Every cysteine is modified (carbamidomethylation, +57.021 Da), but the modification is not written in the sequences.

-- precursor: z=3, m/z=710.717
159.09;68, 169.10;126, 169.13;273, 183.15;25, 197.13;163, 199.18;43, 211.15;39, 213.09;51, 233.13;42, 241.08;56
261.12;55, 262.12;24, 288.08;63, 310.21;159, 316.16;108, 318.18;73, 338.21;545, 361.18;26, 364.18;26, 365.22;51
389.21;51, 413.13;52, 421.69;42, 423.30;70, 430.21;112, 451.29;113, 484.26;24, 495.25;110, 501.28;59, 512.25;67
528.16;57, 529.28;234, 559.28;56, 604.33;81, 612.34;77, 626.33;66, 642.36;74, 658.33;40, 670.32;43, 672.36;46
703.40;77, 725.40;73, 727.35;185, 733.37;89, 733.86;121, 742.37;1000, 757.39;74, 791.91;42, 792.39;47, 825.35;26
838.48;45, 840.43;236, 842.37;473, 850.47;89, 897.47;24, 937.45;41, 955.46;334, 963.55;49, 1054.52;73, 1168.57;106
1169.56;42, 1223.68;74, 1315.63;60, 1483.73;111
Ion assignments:
y3 +GNK: 318.18
y4 +A: 389.21
y7 +GSH: 670.32
y8 +G: 727.35
y8(2+): 364.18
y10 +IN[-17.0265]: 937.45
y15(2+): 733.37
b3-H2O: 338.21
b4-H2O: 451.29
Plausible peptides: {"EIILPVPAFNVIN[-17.0265]GGSHAGNK": "outside chance, 30%", "EIILPVPAFN[-17.0265]VINGGSHAGNK": "outside chance, 5%", "another sequence or form": "favoured, 65%"}
The fragments leave the site open.
Measured neutral mass: 2129.129 Da

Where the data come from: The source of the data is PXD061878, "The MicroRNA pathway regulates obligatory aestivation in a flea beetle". Taxon: Psylliodes chrysocephalus. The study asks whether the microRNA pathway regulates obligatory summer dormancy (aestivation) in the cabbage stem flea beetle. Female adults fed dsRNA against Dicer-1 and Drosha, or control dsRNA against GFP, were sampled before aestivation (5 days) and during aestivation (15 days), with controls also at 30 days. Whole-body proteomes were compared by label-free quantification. Conditions of this sample: material: whole body, adult females (pool of 4). Proteolysis: trypsin. The fragmentation method was HCD, and the measurements were made on Q Exactive.